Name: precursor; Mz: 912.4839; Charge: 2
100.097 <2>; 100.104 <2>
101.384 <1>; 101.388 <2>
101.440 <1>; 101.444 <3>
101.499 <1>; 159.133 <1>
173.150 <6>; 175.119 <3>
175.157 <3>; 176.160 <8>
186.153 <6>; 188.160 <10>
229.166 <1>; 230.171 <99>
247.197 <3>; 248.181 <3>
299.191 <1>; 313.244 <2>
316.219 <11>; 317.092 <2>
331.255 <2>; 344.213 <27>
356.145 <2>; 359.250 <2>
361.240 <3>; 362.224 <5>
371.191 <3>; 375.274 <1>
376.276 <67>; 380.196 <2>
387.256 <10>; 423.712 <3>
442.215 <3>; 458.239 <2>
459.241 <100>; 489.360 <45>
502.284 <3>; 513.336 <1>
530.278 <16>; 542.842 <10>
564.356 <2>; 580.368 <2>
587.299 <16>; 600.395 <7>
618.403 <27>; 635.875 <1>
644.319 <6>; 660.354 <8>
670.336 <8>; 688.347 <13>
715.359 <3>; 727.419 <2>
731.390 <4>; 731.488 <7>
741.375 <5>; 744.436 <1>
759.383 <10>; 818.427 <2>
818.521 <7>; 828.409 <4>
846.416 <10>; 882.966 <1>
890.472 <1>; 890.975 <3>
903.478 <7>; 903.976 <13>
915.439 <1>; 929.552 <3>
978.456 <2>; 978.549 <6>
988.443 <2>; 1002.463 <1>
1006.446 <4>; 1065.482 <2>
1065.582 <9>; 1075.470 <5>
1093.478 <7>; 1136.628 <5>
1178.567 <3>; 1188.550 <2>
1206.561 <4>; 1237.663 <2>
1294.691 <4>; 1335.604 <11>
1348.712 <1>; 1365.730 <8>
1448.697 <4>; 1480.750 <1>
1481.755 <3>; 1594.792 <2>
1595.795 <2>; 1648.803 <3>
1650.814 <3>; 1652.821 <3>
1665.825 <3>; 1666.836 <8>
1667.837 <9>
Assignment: (tmt)-NDAGTASC(cam)SIELK(tmt) (confidence 99%)
Modified residues: a TMT 6/10/11-plex tag on the N-terminus, carbamidomethylation on C8 and a TMT 6/10/11-plex tag on K13
Chemical formula: C70[13C]8H132N18[15N]2O27S
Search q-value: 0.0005
Source protein: Titin (Ttn, A2ASS6)
Neutral mass: 1822.953 Da
Identified fragments:
ion	m/z
y1	376.276
y2	489.360
y3	618.403
y4	731.488
y5	818.521
y6	978.549
y7	1065.582
y8	1136.628
y9	1237.663
y10	1294.691
y11	1365.730
y12	1480.750
b1	344.213
b2	459.241
b3	530.278
b4	587.299
b5	688.347
b6	759.383
b7	846.416
b8	1006.446
b9	1093.478
b10	1206.561
b11	1335.604
b12	1448.697
y1-NH3	359.250
y3-H2O	600.395
b2-NH3	442.215
b5-H2O	670.336
b6-H2O	741.375
b7-H2O	828.409
b8-H2O	988.443
b9-H2O	1075.470
b10-H2O	1188.550
a1	316.219
a3	502.284
a5	660.354
a6	731.390
a7	818.427
a8	978.456
a9	1065.482
a10	1178.567
prec-H2O(2+)	903.478
prec-NH3(2+)	903.976
tag ion	230.171

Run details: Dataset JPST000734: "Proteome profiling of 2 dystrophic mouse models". Sample from Mus musculus. Conditions of this sample: strain: C57BL/6 background; material: tibialis anterior muscle; health: mixed: healthy and Duchenne muscular dystrophy models; time: 16 weeks of age; multiplexed genotypes: wild type, mdx, mdx52 (3 mice each); fraction: IEF fraction 34. Proteins were cut into peptides with trypsin. Data were collected with HCD fragmentation on Q Exactive.